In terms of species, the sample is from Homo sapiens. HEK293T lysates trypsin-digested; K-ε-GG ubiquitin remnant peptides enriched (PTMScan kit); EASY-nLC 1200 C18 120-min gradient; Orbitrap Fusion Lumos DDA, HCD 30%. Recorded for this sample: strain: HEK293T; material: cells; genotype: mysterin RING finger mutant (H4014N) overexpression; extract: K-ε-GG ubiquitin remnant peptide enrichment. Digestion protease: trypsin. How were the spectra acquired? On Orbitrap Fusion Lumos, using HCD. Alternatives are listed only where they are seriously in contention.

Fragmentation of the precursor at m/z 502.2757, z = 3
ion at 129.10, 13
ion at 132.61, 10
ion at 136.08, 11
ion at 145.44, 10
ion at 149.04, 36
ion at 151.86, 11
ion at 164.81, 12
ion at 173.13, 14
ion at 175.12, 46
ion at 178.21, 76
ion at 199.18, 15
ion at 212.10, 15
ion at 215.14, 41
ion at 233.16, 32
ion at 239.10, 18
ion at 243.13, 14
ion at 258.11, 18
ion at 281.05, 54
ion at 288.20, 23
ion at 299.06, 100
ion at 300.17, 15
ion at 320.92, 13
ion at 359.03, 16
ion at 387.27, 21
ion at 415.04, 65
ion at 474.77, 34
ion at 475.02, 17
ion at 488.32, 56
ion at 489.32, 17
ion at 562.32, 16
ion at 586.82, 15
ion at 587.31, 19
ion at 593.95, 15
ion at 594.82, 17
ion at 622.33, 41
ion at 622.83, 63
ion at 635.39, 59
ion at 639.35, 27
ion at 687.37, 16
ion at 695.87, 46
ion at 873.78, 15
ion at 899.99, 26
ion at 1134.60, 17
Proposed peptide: IEQEQK[GG]FTVIR (secure)
Elemental formula: C66H109N19O21
Intensity explained: 28%
Neutral mass: 1503.805 Da
Marked peaks:
- y(1), 175.12
- a(2), 215.14
- b(2), 243.13
- y(2), 288.20
- y(3), 387.27
- y(4), 488.32
- y(9)-H2O 2+, 622.83
- y(5), 635.39
- y(10)-H2O 2+, 687.37